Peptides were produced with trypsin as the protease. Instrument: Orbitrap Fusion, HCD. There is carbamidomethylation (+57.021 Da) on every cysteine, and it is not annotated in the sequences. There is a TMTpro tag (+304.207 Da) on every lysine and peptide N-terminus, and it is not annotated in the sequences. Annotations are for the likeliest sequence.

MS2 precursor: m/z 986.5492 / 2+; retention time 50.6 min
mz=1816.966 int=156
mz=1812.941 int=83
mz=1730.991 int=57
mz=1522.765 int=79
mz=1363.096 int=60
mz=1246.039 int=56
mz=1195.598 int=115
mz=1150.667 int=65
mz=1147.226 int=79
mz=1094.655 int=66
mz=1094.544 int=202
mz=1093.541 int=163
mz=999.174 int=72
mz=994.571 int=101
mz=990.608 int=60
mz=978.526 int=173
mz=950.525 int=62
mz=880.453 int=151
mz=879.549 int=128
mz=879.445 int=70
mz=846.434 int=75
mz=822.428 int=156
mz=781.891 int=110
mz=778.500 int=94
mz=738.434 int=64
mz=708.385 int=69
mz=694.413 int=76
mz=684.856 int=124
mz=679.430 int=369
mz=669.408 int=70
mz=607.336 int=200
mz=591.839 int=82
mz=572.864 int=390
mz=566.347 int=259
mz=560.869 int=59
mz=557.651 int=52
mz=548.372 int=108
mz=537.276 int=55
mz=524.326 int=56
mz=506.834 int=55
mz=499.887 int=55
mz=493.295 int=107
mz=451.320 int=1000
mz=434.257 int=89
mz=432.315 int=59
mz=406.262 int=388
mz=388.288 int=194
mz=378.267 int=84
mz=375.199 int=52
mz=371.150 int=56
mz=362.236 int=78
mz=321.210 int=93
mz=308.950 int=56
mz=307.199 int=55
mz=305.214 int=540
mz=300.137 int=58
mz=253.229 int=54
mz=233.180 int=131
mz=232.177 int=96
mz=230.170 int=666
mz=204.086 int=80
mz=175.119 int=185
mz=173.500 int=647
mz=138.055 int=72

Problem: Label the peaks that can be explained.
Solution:
* 451.32 = y1 +K
* 566.35 = y2 +D
* 679.43 = y3 +L
* 778.50 = y4 +V
* 879.55 = y5 +T
* 994.57 = y6 +D
* 1150.67 = y8 +GV
* 406.26 = b1 +T
* 493.30 = b2 +S
* 607.34 = b3 +N
* 708.39 = b4 +T
* 822.43 = b5 +N
* 879.45 = b6 +G
* 978.53 = b7 +V
* 1093.54 = b8 +D
* 378.27 = a1
* 950.53 = a7
* 305.21 = tag ion
* 1094.54 = b8 iso1

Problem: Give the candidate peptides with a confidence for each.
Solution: TSNTNGVDTVLDK [very high, 99%]

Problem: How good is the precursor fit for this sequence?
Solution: Calculated m/z 986.5458 implies an error of +3.5 ppm.

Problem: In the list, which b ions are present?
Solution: b1, b2, b3, b4, b5, b6, b7 and b8.

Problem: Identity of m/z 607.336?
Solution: The ion at m/z 607.336 is b3, corresponding to the first 3 residues (TSN), charge 1+.